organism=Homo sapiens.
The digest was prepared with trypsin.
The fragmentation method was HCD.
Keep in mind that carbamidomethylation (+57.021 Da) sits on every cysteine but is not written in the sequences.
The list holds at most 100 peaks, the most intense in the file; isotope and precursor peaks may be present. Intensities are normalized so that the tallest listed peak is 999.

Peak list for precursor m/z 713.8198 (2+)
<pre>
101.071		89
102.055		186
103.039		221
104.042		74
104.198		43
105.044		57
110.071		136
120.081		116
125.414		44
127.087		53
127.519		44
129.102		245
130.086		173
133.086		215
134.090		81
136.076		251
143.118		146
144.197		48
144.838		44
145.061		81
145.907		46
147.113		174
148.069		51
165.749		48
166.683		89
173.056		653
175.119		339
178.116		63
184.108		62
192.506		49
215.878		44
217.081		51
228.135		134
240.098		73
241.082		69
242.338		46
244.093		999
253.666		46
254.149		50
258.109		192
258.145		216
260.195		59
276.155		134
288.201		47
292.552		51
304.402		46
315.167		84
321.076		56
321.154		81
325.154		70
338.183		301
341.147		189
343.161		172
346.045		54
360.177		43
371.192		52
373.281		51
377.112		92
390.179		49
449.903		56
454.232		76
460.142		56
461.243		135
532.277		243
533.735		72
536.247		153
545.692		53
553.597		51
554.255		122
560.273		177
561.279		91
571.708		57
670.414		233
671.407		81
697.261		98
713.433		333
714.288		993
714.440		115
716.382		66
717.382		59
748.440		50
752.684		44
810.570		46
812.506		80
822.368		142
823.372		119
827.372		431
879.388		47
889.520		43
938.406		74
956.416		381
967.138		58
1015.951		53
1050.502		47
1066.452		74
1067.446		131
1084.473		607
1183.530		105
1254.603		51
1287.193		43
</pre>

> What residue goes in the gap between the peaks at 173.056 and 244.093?
Gap 71.037: alanine (A), residue mass 71.037.

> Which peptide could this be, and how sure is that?
(+43.01)-EAVQELCSEYR (confidence 99%)

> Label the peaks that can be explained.
101.071: imm. Q; 102.055: imm. E; 136.076: imm. Y; 145.061: a1; 173.056: b1; 175.119: y1; 217.081: internal-SE; 228.135: internal-VQ; 240.098: internal-QE-18; 244.093: b2; 258.109: internal-QE; 315.167: a3; 321.154: y2-17; 325.154: b3-18; 338.183: y2; 343.161: b3; 371.192: internal-QEL; 377.112: internal-CSE; 533.735: y8-18(2+); 536.247: y4-18; 554.255: y4; 697.261: y5-17; 827.372: y6; 938.406: y7-18; 956.416: y7; 1067.446: y8-17; 1084.473: y8

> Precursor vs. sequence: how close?
Calculated m/z 713.8170 implies an error of +3.9 ppm.

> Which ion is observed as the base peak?
The peak at m/z 244.093 is b2: the first 2 residues (EA), charge 1+.

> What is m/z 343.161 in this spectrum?
The peak at m/z 343.161 is the ion b3, which here means the first 3 residues (EAV), charge 1+.